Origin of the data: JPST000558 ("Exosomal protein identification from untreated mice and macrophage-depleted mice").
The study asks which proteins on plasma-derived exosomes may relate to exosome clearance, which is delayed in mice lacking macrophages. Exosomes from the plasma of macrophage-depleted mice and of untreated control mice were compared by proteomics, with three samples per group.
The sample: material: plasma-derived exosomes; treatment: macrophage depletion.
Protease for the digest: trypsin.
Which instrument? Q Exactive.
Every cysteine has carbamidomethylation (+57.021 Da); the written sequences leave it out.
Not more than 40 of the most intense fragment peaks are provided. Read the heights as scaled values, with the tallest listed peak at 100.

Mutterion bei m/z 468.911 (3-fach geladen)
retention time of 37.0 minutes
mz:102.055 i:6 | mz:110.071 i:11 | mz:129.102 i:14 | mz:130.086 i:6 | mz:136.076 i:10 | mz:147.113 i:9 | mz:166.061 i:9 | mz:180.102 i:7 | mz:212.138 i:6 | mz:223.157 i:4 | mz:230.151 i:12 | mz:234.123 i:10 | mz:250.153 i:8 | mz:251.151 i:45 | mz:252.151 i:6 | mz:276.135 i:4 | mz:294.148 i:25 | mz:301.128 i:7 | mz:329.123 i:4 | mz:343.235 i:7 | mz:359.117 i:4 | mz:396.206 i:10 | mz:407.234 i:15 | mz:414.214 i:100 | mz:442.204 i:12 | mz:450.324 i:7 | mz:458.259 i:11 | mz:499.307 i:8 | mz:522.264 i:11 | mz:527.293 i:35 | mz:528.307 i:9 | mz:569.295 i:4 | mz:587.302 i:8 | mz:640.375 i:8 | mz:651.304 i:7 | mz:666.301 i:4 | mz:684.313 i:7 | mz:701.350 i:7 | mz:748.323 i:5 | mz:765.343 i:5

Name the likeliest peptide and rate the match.
IHYLLNEDIM(+15.99)K [confident, 99%]

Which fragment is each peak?
102.055 (E immonium); 110.071 (H immonium); 129.102 (y1-H2O); 130.086 (y1-NH3); 136.076 (Y immonium); 147.113 (y1); 223.157 (a2); 230.151 (y2-CH4SO); 251.151 (b2); 294.148 (y2); 301.128 (internal HY); 343.235 (y3-CH4SO); 396.206 (b3-H2O); 407.234 (y3); 414.214 (b3); 458.259 (y4-CH4SO); 499.307 (a4); 522.264 (y4); 527.293 (b4); 587.302 (y5-CH4SO); 640.375 (b5); 651.304 (y5); 701.350 (y6-CH4SO); 748.323 (y6-NH3); 765.343 (y6)

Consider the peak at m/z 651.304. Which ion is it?
For m/z 651.304, the assignment is y5: the last 5 residues (EDIMK), charge 1+.